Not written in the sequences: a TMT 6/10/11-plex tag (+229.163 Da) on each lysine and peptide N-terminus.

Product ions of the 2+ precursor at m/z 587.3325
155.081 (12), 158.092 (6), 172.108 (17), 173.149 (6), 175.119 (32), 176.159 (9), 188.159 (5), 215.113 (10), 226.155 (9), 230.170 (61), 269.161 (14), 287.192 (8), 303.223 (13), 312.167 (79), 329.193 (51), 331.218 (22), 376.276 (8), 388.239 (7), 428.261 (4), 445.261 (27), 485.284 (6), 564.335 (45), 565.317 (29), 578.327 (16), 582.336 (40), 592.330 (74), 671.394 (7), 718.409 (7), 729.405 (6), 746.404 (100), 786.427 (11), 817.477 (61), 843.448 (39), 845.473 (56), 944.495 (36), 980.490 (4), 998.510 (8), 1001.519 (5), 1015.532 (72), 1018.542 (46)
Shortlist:
* TGGFPGVPGR (confidence 99%)
Mods: only the fixed ones
Elemental formula: C50[13C]4H85N14[15N]O14
Calculated monoisotopic mass: 1172.6505 Da
Precursor error: -0.0 ppm
Bonds covered: 8 of 9
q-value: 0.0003
Precursor neutral mass: 1172.650 Da
Peak identities:
- b6, 746.404
- y3-17, 312.167
- b4, 592.330
- cleaved tag, 230.170
- a7, 817.477
- b7, 845.473
- y3, 329.193
- a4, 564.335
- y6, 582.336
- y9, 843.448
- y1, 175.119
- b3, 445.261
- b1, 331.218
- p-18^2, 578.327
- a1, 303.223
- internal PG, 155.081
- y8, 786.427
- y2-17, 215.113
- a6, 718.409
- b2, 388.239
- y5, 485.284
- y7, 729.405
- y1-17, 158.092
- y4, 428.261

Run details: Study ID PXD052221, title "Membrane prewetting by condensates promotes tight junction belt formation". Source organism: Canis lupus familiaris. Conditions of this sample: strain: MDCK-II. Cleavage enzyme: trypsin. Mass spectrometer used: Orbitrap Fusion Lumos.